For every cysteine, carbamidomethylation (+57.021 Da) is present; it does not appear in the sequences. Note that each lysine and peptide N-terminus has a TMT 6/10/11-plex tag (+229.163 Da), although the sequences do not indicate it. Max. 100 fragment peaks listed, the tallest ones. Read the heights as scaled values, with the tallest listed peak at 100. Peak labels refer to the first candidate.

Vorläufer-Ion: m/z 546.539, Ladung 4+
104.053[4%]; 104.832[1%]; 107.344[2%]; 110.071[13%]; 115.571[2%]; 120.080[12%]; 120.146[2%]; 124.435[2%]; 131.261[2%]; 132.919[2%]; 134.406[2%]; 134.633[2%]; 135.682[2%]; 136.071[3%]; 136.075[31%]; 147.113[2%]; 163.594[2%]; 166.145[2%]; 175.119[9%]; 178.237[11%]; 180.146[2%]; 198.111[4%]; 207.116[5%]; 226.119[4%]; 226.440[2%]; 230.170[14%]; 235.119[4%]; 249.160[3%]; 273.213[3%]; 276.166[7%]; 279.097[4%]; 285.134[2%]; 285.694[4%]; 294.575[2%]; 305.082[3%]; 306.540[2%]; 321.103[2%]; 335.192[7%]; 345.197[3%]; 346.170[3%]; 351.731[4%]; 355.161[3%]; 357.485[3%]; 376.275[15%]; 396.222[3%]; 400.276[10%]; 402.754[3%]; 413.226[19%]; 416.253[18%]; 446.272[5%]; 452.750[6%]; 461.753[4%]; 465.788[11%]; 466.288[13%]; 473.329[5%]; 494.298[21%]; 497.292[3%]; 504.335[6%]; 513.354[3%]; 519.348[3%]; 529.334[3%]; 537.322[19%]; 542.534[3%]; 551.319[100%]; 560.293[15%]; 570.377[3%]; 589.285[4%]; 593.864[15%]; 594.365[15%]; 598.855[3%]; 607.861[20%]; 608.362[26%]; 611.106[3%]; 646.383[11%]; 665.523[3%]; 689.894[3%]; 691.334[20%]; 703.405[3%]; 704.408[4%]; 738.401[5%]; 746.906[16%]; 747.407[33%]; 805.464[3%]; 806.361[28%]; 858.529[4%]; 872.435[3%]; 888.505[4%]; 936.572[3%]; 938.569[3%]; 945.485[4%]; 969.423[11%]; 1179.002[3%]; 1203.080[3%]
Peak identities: 175.119 y1 +R | 276.166 y2 +T | 413.226 y3 +H | 207.116 y3++ | 560.293 y4 +F | 691.334 y5 +M | 346.170 y5++ | 806.361 y6 +D | 969.423 y7 +Y | 345.197 b1 +D | 351.731 b2++ +K | 416.253 b3++ +E | 465.788 b4++ +V | 494.298 b5++ +G | 551.319 b6++ +N | 607.861 b7++ +L | 746.906 b9++ +YD | 198.111 y3-H2O++ | 598.855 b7-H2O++ | 945.485 b12-H2O++ | 279.097 int YD | 285.134 int FH | 104.053 Imm-M | 110.071 Imm-H | 120.080 Imm-F | 136.075 Imm-Y | 230.170 tag ion | 608.362 b7++ isotope
Candidate sequences:
- DKEVGNLYDMFHTR, probability 99%
Elemental formula: C91[13C]8H153N23[15N]2O28S; Calculated mass: 2182.1247 Da; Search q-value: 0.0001; Protein: Deoxynucleoside triphosphate triphosphohydrolase SAMHD1 (SAMHD1, A0ABI8AJ15); Protein positions: 353-366; Species: Felis catus

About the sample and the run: Organism: Felis catus. Sample details: material: kidney medulla. Protease used: trypsin. Mass spectrometer: Orbitrap Fusion Lumos.